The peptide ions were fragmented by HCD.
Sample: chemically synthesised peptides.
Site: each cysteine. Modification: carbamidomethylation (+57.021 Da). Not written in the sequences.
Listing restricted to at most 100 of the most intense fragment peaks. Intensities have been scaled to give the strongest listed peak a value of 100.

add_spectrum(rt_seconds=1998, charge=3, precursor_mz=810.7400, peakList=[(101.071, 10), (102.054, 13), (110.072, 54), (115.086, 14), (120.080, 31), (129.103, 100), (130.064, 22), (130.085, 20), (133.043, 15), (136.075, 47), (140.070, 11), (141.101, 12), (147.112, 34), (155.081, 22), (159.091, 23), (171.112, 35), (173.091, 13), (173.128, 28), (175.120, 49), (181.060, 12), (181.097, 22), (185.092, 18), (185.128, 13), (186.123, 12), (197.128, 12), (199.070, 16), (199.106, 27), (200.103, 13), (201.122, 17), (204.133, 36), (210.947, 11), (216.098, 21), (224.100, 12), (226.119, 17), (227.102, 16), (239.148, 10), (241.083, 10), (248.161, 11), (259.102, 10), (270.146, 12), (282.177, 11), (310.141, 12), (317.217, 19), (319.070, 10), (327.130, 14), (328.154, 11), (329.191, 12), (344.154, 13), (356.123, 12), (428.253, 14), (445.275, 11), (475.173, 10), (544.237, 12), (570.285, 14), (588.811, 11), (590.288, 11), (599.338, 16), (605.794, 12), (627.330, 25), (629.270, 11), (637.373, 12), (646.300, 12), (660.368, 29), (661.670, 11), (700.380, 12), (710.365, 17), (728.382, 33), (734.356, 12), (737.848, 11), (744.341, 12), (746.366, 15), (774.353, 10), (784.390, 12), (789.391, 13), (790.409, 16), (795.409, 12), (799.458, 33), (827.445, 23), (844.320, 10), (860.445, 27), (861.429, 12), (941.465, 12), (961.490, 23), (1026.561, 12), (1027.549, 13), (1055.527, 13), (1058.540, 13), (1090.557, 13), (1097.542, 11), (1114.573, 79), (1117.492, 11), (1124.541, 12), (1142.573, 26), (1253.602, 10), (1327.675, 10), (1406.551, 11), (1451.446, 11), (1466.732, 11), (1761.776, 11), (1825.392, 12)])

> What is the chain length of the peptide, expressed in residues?
Residues: 25.

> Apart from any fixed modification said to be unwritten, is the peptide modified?
Modifications to report: none.

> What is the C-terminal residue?
Residue: lysine (K).

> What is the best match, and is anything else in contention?
GGRGLWTVGGGGSPTETAESQQLGK (firm, 99%)

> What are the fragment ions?
147.112 y1+, 204.133 y2+, 317.217 y3+, 445.275 y4+, 660.368 y6+, 860.445 y8+, 961.490 y9+, 627.330 b6+, 728.382 b7+, 827.445 b8+, 1055.527 b12+, 1142.573 b13+, 129.103 y1-H2O+, 130.085 y1-NH3+, 186.123 y2-H2O+, 428.253 y4-NH3+, 710.365 b7-H2O+, 599.338 a6+, 799.458 a8+, 1114.573 a13+, 259.102 internal GGGS, 344.154 internal SQQ, 101.071 imm. Q, 102.054 imm. E, 159.091 imm. W

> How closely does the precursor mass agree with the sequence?
Theory gives m/z 810.7384; the error is then +1.9 ppm.

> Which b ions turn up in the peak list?
b6, b7, b8, b12 and b13.

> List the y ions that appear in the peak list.
y1, y2, y3, y4, y6, y8 and y9.

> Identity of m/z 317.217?
Ion: y3+. m/z: 317.217. Corresponds to the last 3 residues (LGK), charge 1+.